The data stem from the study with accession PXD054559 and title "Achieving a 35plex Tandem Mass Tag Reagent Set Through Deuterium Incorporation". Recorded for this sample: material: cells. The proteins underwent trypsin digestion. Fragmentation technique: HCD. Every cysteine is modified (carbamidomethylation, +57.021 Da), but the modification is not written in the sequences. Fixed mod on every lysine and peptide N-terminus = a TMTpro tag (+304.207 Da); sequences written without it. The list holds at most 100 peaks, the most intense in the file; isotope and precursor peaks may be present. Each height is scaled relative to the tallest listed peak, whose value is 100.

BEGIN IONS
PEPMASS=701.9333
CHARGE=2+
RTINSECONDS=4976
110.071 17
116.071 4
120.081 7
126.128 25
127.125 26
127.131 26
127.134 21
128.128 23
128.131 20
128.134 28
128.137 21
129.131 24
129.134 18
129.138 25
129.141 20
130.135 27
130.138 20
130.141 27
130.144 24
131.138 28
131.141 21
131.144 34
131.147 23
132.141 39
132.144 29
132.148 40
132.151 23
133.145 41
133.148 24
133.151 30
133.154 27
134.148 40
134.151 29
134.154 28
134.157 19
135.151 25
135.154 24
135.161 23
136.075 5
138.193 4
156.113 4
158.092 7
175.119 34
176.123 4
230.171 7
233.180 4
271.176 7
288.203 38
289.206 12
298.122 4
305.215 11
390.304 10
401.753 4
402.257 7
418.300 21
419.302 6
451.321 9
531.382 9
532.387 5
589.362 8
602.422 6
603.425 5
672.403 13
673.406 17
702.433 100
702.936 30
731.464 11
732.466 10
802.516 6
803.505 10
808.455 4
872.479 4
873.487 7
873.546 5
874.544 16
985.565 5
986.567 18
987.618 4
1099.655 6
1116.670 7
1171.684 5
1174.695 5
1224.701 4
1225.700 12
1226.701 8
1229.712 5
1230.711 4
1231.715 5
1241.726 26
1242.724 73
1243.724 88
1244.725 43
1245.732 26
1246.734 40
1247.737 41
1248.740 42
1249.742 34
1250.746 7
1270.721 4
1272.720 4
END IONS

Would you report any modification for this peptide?
No reportable modification.

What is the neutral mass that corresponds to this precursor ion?
1401.852 Da; that is (m/z − 1.00728) times 2.

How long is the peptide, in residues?
10 residues long.

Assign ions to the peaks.
126.128: tag reporter; 127.125: tag reporter; 127.131: tag reporter; 127.134: tag reporter; 128.128: tag reporter; 128.131: tag reporter; 128.134: tag reporter; 128.137: tag reporter; 129.131: tag reporter; 129.134: tag reporter; 129.138: tag reporter; 129.141: tag reporter; 130.135: tag reporter; 130.138: tag reporter; 130.141: tag reporter; 130.144: tag reporter; 131.138: tag reporter; 131.141: tag reporter; 131.144: tag reporter; 131.147: tag reporter; 132.141: tag reporter; 132.144: tag reporter; 132.148: tag reporter; 132.151: tag reporter; 133.145: tag reporter; 133.148: tag reporter; 133.151: tag reporter; 133.154: tag reporter; 134.148: tag reporter; 134.151: tag reporter; 134.154: tag reporter; 134.157: tag reporter; 135.151: tag reporter; 135.154: tag reporter; 135.161: tag reporter; 158.092: y1-NH3; 175.119: y1; 176.123: y1 isotope; 271.176: y2-NH3; 288.203: y2; 289.206: y2 isotope; 305.215: tag ion; 390.304: a1; 418.300: b1; 419.302: b1 isotope; 531.382: b2; 532.387: b2 isotope; 602.422: b3; 672.403: y6; 731.464: b4; 732.466: b4 isotope; 872.479: y8; 873.546: b6; 985.565: y9

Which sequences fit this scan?
LLAEAALELR, probability 0.99

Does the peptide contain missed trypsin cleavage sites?
Missed cleavages: none.

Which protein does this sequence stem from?
Abscission/NoCut checkpoint regulator (ZFYVE19, Q96K21), residues 308 to 317.

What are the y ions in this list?
y1, y2, y6, y8 and y9.